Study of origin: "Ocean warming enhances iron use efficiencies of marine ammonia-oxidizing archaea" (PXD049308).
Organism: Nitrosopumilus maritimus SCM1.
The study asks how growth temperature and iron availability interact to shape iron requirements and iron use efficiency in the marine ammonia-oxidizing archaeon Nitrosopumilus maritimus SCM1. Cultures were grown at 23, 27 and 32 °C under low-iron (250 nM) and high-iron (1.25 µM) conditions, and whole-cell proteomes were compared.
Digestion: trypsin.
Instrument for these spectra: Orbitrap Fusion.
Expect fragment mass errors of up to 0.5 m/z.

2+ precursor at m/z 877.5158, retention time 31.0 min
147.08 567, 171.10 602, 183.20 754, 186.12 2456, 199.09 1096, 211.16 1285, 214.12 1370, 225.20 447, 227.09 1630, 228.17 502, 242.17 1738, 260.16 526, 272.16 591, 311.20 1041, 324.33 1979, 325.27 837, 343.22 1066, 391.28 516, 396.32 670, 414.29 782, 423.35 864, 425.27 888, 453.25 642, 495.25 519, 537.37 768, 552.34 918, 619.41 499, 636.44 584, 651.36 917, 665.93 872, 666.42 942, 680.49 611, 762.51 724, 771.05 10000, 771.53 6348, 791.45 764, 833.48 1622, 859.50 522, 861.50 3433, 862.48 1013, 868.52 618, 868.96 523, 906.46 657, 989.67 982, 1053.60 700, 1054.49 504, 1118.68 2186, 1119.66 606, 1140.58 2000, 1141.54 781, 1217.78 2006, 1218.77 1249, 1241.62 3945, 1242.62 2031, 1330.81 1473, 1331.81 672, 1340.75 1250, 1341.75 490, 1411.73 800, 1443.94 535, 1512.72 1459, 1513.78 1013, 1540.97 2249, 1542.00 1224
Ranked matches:
#1 NVPILVEKPVGFNSIK 0.99
PTMs: none
Calculated mass: 1753.0138 Da
Error: +1.8 ppm
Order taken from the database: N1-V2, P9-S14
Peaks accounted for:
147.08 567 <y(1)>, 171.10 602 <?>, 183.20 754 <?>, 186.12 2456 <a(2)>, 199.09 1096 <?>, 211.16 1285 <?>, 214.12 1370 <b(2)>, 225.20 447 <?>, 227.09 1630 <?>, 228.17 502 <?>, 242.17 1738 <y(2)-H2O>, 260.16 526 <y(2)>, 272.16 591 <?>, 311.20 1041 <b(3)>, 324.33 1979 <?>, 325.27 837 <?>, 343.22 1066 <?>, 391.28 516 <?>, 396.32 670 <a(4)>, 414.29 782 <?>, 423.35 864 <?>, 425.27 888 <?>, 453.25 642 <?>, 495.25 519 <y(9)^2>, 537.37 768 <b(5)>, 552.34 918 <?>, 619.41 499 <b(6)-NH3>, 636.44 584 <b(6)>, 651.36 917 <?>, 665.93 872 <y(12)^2>, 666.42 942 <?>, 680.49 611 <?>, 762.51 724 <?>, 771.05 10000 <y(14)^2>, 771.53 6348 <?>, 791.45 764 <?>, 833.48 1622 <?>, 859.50 522 <?>, 861.50 3433 <y(8)>, 862.48 1013 <y(8) isotope>, 868.52 618 <precursor-H2O^2>, 868.96 523 <?>, 906.46 657 <?>, 989.67 982 <y(9)>, 1053.60 700 <?>, 1054.49 504 <?>, 1118.68 2186 <y(10)>, 1119.66 606 <y(10) isotope>, 1140.58 2000 <?>, 1141.54 781 <?>, 1217.78 2006 <y(11)>, 1218.77 1249 <y(11) isotope>, 1241.62 3945 <?>, 1242.62 2031 <?>, 1330.81 1473 <y(12)>, 1331.81 672 <y(12) isotope>, 1340.75 1250 <?>, 1341.75 490 <?>, 1411.73 800 <?>, 1443.94 535 <y(13)>, 1512.72 1459 <?>, 1513.78 1013 <?>, 1540.97 2249 <y(14)>, 1542.00 1224 <y(14) isotope>